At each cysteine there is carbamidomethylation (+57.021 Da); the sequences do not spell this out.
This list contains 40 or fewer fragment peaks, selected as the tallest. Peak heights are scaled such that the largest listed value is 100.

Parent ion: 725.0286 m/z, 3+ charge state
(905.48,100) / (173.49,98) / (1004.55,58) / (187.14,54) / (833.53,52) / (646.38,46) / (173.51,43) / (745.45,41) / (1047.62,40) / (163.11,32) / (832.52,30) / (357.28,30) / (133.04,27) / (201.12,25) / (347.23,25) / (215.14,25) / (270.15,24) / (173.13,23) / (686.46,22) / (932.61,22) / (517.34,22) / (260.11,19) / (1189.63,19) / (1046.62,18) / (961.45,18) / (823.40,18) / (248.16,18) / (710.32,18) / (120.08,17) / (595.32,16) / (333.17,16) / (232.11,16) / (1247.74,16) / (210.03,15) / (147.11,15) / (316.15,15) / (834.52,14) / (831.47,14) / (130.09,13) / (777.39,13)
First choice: TLTSCFLSCVVCVEGIVTK (0.99)
Elemental formula: C93H157N23O30S3; Calculated mass: 2172.0629 Da; Intensity explained: 50%; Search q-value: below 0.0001; Species: Mus musculus; Order not shown by the fragments: T1-L2, T3-F6, S8-V10, G15-I16
Fragment annotation:
| m/z | ion |
|---|---|
| 120.08 | imm F |
| 130.09 | y1-17 |
| 133.04 | imm C(cam) |
| 147.11 | y1 |
| 173.13 | internal LS-28 |
| 187.14 | a2 |
| 201.12 | internal LS |
| 215.14 | b2 |
| 232.11 | internal CV-28 |
| 248.16 | y2 |
| 260.11 | internal CV |
| 347.23 | y3 |
| 517.34 | y5 |
| 646.38 | y6 |
| 710.32 | b6 |
| 745.45 | y7 |
| 823.40 | b7 |
| 905.48 | y8 |
| 1004.55 | y9 |

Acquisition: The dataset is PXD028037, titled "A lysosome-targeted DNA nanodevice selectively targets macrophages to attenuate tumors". The sample was obtained from Mus musculus. Proteins were cut into peptides with trypsin. MS instrument: Orbitrap Fusion Lumos | fragmentation: HCD.